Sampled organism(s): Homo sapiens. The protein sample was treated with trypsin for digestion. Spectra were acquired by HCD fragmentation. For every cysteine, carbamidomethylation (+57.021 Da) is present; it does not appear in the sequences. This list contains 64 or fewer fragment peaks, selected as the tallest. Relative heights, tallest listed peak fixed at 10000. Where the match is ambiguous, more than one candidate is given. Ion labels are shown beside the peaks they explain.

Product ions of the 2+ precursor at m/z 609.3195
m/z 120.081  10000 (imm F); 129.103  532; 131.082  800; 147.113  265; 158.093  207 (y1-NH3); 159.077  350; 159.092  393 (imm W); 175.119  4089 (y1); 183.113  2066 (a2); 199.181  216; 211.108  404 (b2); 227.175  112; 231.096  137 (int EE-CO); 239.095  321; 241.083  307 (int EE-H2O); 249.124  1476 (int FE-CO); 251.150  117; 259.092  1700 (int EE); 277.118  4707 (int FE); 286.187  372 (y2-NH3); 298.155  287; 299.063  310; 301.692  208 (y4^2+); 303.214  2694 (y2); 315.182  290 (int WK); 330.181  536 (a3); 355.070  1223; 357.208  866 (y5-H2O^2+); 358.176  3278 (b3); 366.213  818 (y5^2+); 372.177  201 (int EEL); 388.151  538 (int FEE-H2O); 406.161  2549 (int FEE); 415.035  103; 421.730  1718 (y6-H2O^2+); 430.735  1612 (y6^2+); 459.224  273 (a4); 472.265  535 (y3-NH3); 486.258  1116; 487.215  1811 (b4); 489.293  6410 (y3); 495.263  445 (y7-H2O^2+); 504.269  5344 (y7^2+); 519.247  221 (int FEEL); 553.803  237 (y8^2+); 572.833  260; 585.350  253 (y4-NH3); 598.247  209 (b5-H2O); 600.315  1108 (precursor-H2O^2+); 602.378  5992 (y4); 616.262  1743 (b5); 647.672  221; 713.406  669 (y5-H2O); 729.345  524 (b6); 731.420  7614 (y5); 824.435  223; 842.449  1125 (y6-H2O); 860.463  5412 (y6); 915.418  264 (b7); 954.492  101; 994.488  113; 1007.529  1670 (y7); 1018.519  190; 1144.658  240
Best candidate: [Gln->pyro-Glu]-QVFEELWKR (almost certain)
Mods: cyclisation to pyroglutamate on the N-terminus | Molecular formula: C58H84N14O15 | Precursor mass error: +0.3 ppm | Backbone bonds with an ion: 8 of 8 | Protein match: Glutamyl-tRNA(Gln) amidotransferase subunit B, mitochondrial (GATB, O75879) | Neutral mass: 1216.624 Da